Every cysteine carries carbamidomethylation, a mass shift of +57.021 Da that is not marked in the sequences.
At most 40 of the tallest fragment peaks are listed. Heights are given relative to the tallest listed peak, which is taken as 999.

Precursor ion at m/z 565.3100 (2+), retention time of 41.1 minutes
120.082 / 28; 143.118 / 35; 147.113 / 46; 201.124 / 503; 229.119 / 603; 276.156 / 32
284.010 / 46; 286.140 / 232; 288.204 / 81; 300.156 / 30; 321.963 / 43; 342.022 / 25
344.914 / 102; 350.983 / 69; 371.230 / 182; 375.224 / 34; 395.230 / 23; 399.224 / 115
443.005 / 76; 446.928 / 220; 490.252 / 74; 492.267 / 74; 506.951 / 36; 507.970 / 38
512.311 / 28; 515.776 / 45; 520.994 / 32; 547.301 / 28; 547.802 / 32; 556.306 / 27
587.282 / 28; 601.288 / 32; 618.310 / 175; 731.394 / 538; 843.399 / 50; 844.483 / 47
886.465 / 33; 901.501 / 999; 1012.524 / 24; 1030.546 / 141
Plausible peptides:
1. VEGILQDVQ(+0.98)K [99%]
Modified residues: deamidation on Q9; Molecular formula: C49H84N12O18; Calculated mass: 1128.6027 Da; Cleavages seen: 9 of 9; From protein: DNA-binding protein RFX5 (RFX5, P48382); Position in protein: 46-55; Measured neutral mass: 1128.605 Da; Order not shown by the fragments: none
Fragment assignments: 147.113 y1, 201.124 a2, 229.119 b2, 276.156 y2, 286.140 b3, 300.156 internal EGI, 371.230 a4, 375.224 y3, 399.224 b4, 490.252 y4, 512.311 b5, 515.776 y9^2, 556.306 p-H2O^2, 601.288 y5-NH3, 618.310 y5, 731.394 y6, 844.483 y7, 901.501 y8, 1012.524 y9-H2O, 1030.546 y9

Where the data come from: Species of origin: Homo sapiens. Protease for the digest: trypsin. MS/MS fragmentation: HCD.